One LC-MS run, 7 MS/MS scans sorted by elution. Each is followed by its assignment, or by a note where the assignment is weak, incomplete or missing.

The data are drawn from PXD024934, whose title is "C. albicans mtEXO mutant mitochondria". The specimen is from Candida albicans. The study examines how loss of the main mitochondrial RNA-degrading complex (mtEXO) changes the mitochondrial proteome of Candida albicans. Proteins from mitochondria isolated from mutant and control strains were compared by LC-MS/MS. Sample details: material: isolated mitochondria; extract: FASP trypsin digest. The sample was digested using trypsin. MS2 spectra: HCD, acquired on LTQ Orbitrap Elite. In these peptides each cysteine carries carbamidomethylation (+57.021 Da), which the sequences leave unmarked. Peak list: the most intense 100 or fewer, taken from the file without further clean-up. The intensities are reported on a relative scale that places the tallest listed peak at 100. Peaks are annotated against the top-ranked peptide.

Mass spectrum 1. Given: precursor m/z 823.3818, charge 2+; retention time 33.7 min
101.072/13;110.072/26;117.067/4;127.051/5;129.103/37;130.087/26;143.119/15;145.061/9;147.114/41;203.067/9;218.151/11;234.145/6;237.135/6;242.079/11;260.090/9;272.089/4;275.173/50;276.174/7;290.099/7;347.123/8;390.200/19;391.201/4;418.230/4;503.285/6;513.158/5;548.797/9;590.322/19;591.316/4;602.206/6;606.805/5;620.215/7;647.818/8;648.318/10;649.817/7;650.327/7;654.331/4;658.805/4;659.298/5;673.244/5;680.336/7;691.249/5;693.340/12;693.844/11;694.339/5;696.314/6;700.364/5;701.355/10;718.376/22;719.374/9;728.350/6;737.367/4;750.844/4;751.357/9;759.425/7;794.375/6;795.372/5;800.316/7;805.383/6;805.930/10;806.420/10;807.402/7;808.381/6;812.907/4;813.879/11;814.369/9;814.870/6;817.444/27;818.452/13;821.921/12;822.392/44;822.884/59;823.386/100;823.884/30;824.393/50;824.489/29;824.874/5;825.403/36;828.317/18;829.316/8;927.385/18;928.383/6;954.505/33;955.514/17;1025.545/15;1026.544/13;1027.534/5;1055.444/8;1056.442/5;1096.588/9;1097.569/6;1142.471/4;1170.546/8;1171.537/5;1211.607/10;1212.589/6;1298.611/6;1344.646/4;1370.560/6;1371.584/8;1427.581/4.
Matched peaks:
m/z 823.386: prec++ isotope
m/z 822.884: prec++
m/z 824.393: prec++ 3rd isotope
m/z 275.173: y3
m/z 147.114: y1
m/z 129.103: y1-H2O
m/z 954.505: y9
m/z 823.884: prec++ 2nd isotope
m/z 817.444: y8
m/z 110.072: H immonium
m/z 130.087: y1-NH3
m/z 718.376: y7
m/z 590.322: y6
m/z 390.200: y4
m/z 828.317: b9
m/z 927.385: b10
m/z 955.514: y9 isotope
m/z 1025.545: y10
m/z 1026.544: y10 isotope
m/z 818.452: y8 isotope
m/z 101.072: Q immonium
m/z 693.340: y14++
m/z 218.151: y2
m/z 242.079: b3-H2O
m/z 813.879: prec-H2O++
m/z 693.844: y14++ isotope
m/z 701.355: y7-NH3
m/z 1211.607: y12
m/z 260.090: b3
m/z 1096.588: y11
m/z 814.369: prec-NH3++
m/z 719.374: y7 isotope
m/z 548.797: y11++
m/z 203.067: int(SD)
m/z 145.061: b2
m/z 347.123: b4
m/z 1055.444: b11
m/z 829.316: b9 isotope
m/z 800.316: a9
m/z 620.215: b7
m/z 649.817: y13++
m/z 290.099: int(SDS)
m/z 276.174: y3 isotope
m/z 928.383: b10 isotope
m/z 602.206: b7-H2O
m/z 814.870: prec-NH3++ isotope
m/z 794.375: y16++
m/z 503.285: y5
m/z 237.135: int(HV)
m/z 127.051: b2-H2O
m/z 673.244: b8-H2O
m/z 694.339: y14++ 2nd isotope
m/z 700.364: y7-H2O
m/z 691.249: b8
m/z 1056.442: b11 isotope
m/z 272.089: int(SDS-H2O)
m/z 117.067: a2
m/z 750.844: y15++
m/z 1142.471: b12
m/z 391.201: y4 isotope
Hits: {"GSDSSDAAHVQSLDGAK at M+1": 0.99}
Stretches of unproven order: none

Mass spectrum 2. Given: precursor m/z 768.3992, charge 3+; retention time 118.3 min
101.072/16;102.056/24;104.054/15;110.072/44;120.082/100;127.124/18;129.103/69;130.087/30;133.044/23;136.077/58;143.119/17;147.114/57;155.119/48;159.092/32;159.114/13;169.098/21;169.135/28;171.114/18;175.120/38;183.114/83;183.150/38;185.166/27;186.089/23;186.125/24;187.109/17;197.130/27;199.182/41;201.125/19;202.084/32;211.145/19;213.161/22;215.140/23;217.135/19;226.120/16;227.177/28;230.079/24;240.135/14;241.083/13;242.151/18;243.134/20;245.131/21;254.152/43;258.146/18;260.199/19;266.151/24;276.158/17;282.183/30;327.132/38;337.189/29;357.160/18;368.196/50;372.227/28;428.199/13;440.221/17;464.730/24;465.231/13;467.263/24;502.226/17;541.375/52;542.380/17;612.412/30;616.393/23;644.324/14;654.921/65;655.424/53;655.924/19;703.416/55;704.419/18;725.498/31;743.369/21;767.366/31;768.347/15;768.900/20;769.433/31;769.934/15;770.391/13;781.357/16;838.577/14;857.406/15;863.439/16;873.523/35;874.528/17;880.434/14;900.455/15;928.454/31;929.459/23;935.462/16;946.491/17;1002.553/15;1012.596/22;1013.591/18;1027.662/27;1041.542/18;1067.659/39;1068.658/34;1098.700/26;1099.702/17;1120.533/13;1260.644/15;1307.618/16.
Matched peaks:
m/z 703.416: y7
m/z 175.120: y1
m/z 873.523: y9
m/z 928.454: b8
m/z 464.730: b8++
m/z 102.056: E immonium
m/z 929.459: b8 isotope
m/z 743.369: b6
m/z 1041.542: b9
m/z 704.419: y7 isotope
m/z 874.528: y9 isotope
m/z 502.226: b4
m/z 101.072: Q immonium
m/z 857.406: b7
m/z 1260.644: y12
m/z 900.455: a8
m/z 1002.553: y10
m/z 465.231: b8++ isotope
Hits: {"RTEDLQNALEEEGISSLVAAR at M+2": 0.90}
Stretches of unproven order: R1-D4, L5-Q6, G13-I14, S15-A20

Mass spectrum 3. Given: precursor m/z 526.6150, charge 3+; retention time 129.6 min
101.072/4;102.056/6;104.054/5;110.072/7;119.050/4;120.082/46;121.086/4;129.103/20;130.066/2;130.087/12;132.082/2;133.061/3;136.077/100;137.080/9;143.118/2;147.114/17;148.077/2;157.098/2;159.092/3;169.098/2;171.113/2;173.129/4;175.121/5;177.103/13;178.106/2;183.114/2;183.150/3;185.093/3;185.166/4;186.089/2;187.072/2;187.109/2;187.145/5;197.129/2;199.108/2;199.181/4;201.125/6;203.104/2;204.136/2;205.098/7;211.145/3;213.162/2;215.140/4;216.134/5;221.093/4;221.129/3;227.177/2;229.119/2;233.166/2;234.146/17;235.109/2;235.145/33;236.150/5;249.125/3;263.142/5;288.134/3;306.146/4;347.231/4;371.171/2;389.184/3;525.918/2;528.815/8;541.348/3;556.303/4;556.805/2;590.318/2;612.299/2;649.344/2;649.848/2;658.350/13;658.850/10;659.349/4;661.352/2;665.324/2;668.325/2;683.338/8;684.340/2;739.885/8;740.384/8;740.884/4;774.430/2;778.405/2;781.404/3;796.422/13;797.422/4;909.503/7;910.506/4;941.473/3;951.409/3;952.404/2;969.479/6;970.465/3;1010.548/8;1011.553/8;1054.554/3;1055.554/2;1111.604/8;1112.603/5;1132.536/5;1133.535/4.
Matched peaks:
m/z 136.077: Y immonium
m/z 120.082: F immonium
m/z 235.145: a2
m/z 129.103: y1-H2O
m/z 147.114: y1
m/z 234.146: y2
m/z 177.103: int(GF-CO)
m/z 658.350: y12++
m/z 796.422: y7
m/z 130.087: y1-NH3
m/z 658.850: y12++ isotope
m/z 137.080: Y immonium isotope
m/z 1010.548: y9
m/z 683.338: y6
m/z 1111.604: y10
m/z 739.885: y13++
m/z 1011.553: y9 isotope
m/z 740.384: y13++ isotope
m/z 205.098: int(GF)
m/z 909.503: y8
m/z 201.125: int(IS)
m/z 236.150: a2 isotope
m/z 216.134: y2-H2O
m/z 1112.603: y10 isotope
m/z 263.142: b2
m/z 187.145: int(TL-CO)
m/z 173.129: int(IS-CO)
m/z 121.086: F immonium isotope
m/z 306.146: int(GFT)
m/z 556.303: y10++
m/z 659.349: y12++ 2nd isotope
m/z 221.093: int(YG)
m/z 740.884: y13++ 2nd isotope
m/z 347.231: y3
m/z 910.506: y8 isotope
m/z 797.422: y7 isotope
m/z 215.140: int(TL)
m/z 199.181: int(LL-CO)
m/z 249.125: int(FT)
m/z 221.129: int(FT-CO)
m/z 185.093: int(TT-H2O)
m/z 288.134: int(GFT-H2O)
m/z 227.177: int(LL)
m/z 665.324: y6-H2O
m/z 556.805: y10++ isotope
m/z 183.114: int(IS-H2O)
m/z 612.299: y5
m/z 197.129: int(TL-H2O)
m/z 649.848: y12-H2O++ isotope
m/z 186.089: int(AN)
m/z 684.340: y6 isotope
m/z 649.344: y12-H2O++
m/z 203.104: int(TT)
m/z 778.405: y7-H2O
m/z 178.106: int(GF-CO) isotope
Hits: {"VYGFTTLLANEISK and a sodium ion in place of a proton (+21.982 Da), position not fixed by the fragments": 0.90}

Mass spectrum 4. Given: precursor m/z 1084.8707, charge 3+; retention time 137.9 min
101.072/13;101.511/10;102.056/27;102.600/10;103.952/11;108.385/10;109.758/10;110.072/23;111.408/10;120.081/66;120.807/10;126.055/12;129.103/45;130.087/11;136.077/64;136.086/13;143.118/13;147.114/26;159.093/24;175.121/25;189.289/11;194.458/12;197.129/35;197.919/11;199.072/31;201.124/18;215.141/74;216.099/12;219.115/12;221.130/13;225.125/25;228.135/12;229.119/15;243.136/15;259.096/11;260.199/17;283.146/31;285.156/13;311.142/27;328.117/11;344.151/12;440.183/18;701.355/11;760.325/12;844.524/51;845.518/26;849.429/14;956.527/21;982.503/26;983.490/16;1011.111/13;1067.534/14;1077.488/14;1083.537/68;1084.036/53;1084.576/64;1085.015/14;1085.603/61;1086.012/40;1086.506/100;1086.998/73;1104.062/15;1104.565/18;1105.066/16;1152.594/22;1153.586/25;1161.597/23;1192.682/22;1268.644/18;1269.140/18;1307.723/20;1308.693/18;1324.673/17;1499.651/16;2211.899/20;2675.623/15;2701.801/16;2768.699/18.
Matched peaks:
m/z 215.141: a2
m/z 136.077: Y immonium
m/z 844.524: y8
m/z 129.103: y1-H2O
m/z 102.056: a1
m/z 147.114: y1
m/z 982.503: y17++
m/z 225.125: b2-H2O
m/z 159.093: W immonium
m/z 1192.682: y11
m/z 1307.723: y12
m/z 1268.644: y22++
m/z 1269.140: y22++ isotope
m/z 1104.565: y19++ isotope
m/z 1324.673: y23-NH3++
m/z 260.199: y2
m/z 1105.066: y19++ 2nd isotope
m/z 1104.062: y19++
m/z 243.136: b2
m/z 130.087: y1-NH3
Hits: {"EIESEETN(+0.98)LNEEDWLIDYGKPSVTSILK": 0.50, "EIESEETNLNEEDWLIDYGKPSVTSILK at M+1": 0.35, "EIESEETNLN(+0.98)EEDWLIDYGKPSVTSILK": 0.05}

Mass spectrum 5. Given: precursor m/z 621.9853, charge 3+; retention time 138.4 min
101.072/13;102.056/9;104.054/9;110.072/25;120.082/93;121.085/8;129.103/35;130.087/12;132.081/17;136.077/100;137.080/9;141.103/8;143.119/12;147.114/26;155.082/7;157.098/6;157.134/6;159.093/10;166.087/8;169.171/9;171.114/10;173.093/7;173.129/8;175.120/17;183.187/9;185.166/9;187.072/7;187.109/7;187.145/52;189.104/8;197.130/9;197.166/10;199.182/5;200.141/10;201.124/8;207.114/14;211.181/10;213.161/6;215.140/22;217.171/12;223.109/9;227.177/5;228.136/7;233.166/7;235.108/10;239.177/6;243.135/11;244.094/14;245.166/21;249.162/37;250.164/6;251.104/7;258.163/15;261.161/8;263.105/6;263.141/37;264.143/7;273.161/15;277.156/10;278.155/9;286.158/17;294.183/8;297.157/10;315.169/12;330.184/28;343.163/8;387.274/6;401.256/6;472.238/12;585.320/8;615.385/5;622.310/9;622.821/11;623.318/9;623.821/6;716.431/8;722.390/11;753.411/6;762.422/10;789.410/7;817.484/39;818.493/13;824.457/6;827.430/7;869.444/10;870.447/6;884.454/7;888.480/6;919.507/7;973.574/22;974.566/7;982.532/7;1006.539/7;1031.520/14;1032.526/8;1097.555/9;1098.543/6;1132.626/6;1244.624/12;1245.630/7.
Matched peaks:
m/z 136.077: Y immonium
m/z 120.082: F immonium
m/z 249.162: a2
m/z 129.103: y1-H2O
m/z 330.184: b3-H2O
m/z 147.114: y1
m/z 110.072: H immonium
m/z 244.094: int(ADG)
m/z 472.238: y4
m/z 1244.624: y10
m/z 130.087: y1-NH3
m/z 722.390: y6
m/z 869.444: y7
m/z 277.156: b2
m/z 137.080: Y immonium isotope
m/z 104.054: M immonium
m/z 278.155: y2
m/z 1097.555: y9
m/z 121.085: F immonium isotope
m/z 585.320: y5
m/z 343.163: int(ADGV)
m/z 982.532: y8
m/z 1245.630: y10 isotope
m/z 250.164: a2 isotope
m/z 870.447: y7 isotope
Hits: {"IYADGVFDLFHLGHMK at M+1": 0.99}
Stretches of unproven order: I1-Y2, A3-V6, G13-H14

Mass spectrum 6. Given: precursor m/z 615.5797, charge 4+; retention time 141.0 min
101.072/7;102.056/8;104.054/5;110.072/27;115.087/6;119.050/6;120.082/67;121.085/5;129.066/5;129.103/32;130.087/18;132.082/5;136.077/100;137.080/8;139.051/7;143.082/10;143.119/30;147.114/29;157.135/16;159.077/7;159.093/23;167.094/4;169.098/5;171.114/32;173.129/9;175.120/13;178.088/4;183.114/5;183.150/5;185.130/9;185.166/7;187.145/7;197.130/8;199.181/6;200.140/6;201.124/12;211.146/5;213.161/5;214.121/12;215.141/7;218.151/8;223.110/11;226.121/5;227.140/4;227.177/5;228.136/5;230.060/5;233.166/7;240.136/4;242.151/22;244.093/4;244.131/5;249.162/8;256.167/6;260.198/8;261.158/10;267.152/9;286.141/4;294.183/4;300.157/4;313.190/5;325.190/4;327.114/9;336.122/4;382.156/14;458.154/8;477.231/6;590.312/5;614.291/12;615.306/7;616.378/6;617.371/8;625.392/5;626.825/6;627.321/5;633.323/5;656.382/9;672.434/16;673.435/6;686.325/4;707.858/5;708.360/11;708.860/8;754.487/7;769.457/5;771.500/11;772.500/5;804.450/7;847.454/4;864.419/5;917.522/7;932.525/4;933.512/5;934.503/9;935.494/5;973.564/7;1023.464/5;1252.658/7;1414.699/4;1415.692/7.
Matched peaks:
m/z 136.077: Y immonium
m/z 129.103: y1-H2O
m/z 147.114: y1
m/z 110.072: H immonium
m/z 130.087: y1-NH3
m/z 223.110: a2
m/z 261.158: y2
m/z 137.080: Y immonium isotope
m/z 102.056: E immonium
m/z 101.072: Q immonium
m/z 917.522: y8
m/z 804.450: y7
m/z 477.231: y4
m/z 590.312: y5
m/z 244.131: y2-NH3
Hits: {"YSNEEKEQLLGHILTILSENK at M+1": 0.85, "other": 0.15}
Stretches of unproven order: Y1-I13, T15-I16, S18-E19

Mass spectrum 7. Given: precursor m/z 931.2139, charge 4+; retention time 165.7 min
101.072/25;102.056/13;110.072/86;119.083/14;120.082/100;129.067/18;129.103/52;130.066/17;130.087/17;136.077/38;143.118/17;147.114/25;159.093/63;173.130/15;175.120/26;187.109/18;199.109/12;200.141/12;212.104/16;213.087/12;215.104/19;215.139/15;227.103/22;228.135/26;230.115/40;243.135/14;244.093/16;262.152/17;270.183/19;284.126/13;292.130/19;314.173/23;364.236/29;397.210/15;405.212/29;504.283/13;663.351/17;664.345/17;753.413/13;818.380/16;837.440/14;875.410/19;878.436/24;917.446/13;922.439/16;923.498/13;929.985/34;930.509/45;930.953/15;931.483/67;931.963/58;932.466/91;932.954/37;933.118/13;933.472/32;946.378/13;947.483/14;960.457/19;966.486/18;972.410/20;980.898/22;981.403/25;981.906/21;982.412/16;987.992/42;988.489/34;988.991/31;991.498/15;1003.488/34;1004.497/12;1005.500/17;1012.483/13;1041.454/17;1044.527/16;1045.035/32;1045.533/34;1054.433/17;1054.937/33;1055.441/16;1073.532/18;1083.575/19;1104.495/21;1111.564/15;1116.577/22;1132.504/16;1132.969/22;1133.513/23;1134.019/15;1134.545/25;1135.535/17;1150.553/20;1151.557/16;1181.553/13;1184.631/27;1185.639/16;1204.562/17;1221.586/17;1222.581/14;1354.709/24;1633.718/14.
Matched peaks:
m/z 120.082: F immonium
m/z 110.072: H immonium
m/z 159.093: W immonium
m/z 129.103: y1-H2O
m/z 987.992: b17++
m/z 1003.488: y9
m/z 1045.533: b18++ 2nd isotope
m/z 988.489: b17++ isotope
m/z 1045.035: b18++ isotope
m/z 988.991: b17++ 2nd isotope
m/z 364.236: b3
m/z 405.212: y4
m/z 147.114: y1
m/z 101.072: Q immonium
m/z 1133.513: y10-NH3
m/z 1150.553: y10
m/z 270.183: int(VVA)
m/z 1204.562: y11-NH3
m/z 130.087: y1-NH3
m/z 1221.586: y11
m/z 1044.527: b18++
m/z 1151.557: y10 isotope
m/z 922.439: b16-H2O++
m/z 1222.581: y11 isotope
m/z 504.283: y5
m/z 102.056: E immonium
m/z 1004.497: y9 isotope
Hits: {"ILHVDTVVAMWTHNDELLPEWAFNQQEVSGNK at M+1": 0.90}
Stretches of unproven order: I1-H3, V4-L17, P19-W21, N24-E27, S29-N31